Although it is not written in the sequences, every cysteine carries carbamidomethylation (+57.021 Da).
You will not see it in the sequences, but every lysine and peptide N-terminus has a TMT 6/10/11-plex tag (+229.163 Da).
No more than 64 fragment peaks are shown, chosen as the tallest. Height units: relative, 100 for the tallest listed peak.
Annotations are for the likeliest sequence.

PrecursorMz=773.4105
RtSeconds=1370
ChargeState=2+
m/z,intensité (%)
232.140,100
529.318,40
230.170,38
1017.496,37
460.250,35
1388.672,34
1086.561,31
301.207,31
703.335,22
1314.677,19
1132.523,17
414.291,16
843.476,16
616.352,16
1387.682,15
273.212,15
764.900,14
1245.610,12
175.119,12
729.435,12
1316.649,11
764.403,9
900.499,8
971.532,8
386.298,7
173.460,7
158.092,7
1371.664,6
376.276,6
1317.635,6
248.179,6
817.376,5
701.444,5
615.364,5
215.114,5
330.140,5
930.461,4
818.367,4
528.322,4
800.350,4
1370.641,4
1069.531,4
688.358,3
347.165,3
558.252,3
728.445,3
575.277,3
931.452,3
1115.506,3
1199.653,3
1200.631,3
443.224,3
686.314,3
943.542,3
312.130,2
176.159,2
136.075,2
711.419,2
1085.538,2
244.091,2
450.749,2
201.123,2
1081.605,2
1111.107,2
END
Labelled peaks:
| m/z | ion |
|---|---|
| 175.119 | y1 |
| 232.140 | y2 |
| 347.165 | y3 |
| 460.250 | y4 |
| 575.277 | y5 |
| 703.335 | y7 |
| 817.376 | y8 |
| 930.461 | y9 |
| 1017.496 | y10 |
| 1132.523 | y11 |
| 1245.610 | y12 |
| 301.207 | b1 |
| 414.291 | b2 |
| 529.318 | b3 |
| 616.352 | b4 |
| 729.435 | b5 |
| 843.476 | b6 |
| 900.499 | b7 |
| 971.532 | b8 |
| 1086.561 | b9 |
| 1199.653 | b10 |
| 1314.677 | b11 |
| 158.092 | y1-NH3 |
| 215.114 | y2-NH3 |
| 330.140 | y3-NH3 |
| 443.224 | y4-NH3 |
| 558.252 | y5-NH3 |
| 686.314 | y7-NH3 |
| 800.350 | y8-NH3 |
| 711.419 | b5-H2O |
| 1069.531 | b9-NH3 |
| 273.212 | a1 |
| 386.298 | a2 |
| 943.542 | a8 |
| 764.403 | precursor-H2O++ |
| 764.900 | precursor-NH3++ |
| 201.123 | internal SL |
| 244.091 | internal GAD |
| 230.170 | cleaved tag |
Putative peptide: AIN(deam)SLNGADLDGR
Reliability: 0.99
Explained intensity: 80%
Bonds covered: 12 of 12
Neutral mass: 1544.806 Da
Residues whose order the peaks leave open: none

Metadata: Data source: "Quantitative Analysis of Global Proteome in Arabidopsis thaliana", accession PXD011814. Organism of origin: Arabidopsis thaliana. Proteolytic enzyme: trypsin. The instrument was Q Exactive, and the fragmentation method was HCD.